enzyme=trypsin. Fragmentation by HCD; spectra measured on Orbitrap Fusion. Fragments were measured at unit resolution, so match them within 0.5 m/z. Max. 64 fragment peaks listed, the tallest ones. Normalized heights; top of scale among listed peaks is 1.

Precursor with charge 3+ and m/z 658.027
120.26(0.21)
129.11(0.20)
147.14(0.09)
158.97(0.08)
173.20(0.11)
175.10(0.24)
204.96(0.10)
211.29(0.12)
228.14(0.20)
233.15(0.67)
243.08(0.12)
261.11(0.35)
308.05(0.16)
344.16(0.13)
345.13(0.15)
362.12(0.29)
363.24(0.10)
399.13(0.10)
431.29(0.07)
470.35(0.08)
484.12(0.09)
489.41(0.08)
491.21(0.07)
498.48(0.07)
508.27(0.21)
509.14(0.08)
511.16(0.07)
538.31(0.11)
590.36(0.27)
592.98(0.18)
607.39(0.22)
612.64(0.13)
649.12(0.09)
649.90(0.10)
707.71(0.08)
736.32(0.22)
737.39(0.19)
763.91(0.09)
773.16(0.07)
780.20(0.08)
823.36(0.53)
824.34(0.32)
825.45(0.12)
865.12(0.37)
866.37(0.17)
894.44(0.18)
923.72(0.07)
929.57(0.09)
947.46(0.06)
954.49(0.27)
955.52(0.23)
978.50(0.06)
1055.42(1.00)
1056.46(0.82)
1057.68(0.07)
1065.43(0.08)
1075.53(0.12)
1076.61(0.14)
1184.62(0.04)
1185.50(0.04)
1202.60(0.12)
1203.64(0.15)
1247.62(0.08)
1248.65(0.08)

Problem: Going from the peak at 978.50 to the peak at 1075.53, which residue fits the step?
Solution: The interval measures 97.03 and matches proline (P), residue mass 97.05.

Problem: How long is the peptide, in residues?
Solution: 19 amino acid residues.

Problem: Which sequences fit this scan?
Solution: VQAANQLGDPLGAFPAFKK - 0.99

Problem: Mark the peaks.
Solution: 120.26 = immonium F | 129.11 = y_1-H2O | 147.14 = y_1 | 228.14 = b_2 | 484.12 = b_5 | 538.31 = y_10^2 | 590.36 = y_5 | 978.50 = y_9 | 1075.53 = y_10 | 1247.62 = y_12

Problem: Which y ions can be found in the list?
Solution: y1, y5, y9, y10 and y12.

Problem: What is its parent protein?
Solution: N-alpha-acetyltransferase 40 (naa40.S, A0A8J0V594), residues 29 to 47.

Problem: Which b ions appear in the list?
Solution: b2 and b5.

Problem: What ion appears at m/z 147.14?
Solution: The identity of the m/z 147.14 peak is y_1: the last residue (K), charge 1+.